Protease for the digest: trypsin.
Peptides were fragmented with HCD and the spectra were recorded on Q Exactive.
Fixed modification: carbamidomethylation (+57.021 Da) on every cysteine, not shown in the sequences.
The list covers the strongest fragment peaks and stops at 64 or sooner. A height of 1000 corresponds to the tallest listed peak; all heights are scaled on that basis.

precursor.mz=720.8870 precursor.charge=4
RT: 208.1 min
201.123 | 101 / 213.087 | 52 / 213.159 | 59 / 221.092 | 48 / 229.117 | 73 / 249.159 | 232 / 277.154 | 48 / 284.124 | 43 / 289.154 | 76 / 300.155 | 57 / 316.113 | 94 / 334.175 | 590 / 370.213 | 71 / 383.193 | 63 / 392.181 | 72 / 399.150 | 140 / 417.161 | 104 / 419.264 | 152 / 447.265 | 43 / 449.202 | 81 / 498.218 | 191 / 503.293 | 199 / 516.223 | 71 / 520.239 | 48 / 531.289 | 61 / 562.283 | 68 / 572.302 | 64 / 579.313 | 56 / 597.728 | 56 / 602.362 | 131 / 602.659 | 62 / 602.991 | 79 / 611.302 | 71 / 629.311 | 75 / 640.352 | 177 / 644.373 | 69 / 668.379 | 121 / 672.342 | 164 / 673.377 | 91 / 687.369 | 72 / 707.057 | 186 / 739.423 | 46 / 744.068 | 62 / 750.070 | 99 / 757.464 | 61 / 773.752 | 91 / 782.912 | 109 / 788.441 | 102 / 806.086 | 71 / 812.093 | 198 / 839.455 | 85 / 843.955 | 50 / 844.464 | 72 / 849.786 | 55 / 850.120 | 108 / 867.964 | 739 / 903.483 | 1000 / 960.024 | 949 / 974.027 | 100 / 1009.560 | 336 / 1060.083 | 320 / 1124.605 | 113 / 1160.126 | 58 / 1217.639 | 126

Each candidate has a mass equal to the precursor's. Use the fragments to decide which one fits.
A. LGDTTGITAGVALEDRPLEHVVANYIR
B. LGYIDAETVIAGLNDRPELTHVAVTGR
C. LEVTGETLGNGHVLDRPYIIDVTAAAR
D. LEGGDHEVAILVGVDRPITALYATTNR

Result: B, LGYIDAETVIAGLNDRPELTHVAVTGR. Matched b and y fragment ions: 0 for A, 26 for B, 2 for C and 4 for D.

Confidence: very high, 99%
Annotation: y5 (503.29), y6 (602.36), y7 (739.42), y7++ (370.21), y12++ (668.38), y14++ (782.91), y15++ (839.46), y16++ (867.96), y17++ (903.48), y17+++ (602.66), y18++ (960.02), y18+++ (640.35), y19++ (1009.56), y19+++ (673.38), y20++ (1060.08), y20+++ (707.06), y21++ (1124.61), y21+++ (750.07), y22++ (1160.13), y22+++ (773.75), y23++ (1217.64), y23+++ (812.09), y24+++ (849.79), b3 (334.18), b5 (562.28), b24+++ (850.12), int. TV (201.12), int. VI (213.16), int. GY (221.09), int. ID (229.12), int. YI-CO (249.16), int. YI (277.15), int. IDA (300.16), int. DAE (316.11), int. YID (392.18), int. DAET (417.16), int. GYID (449.20), y17+++ iso1 (602.99)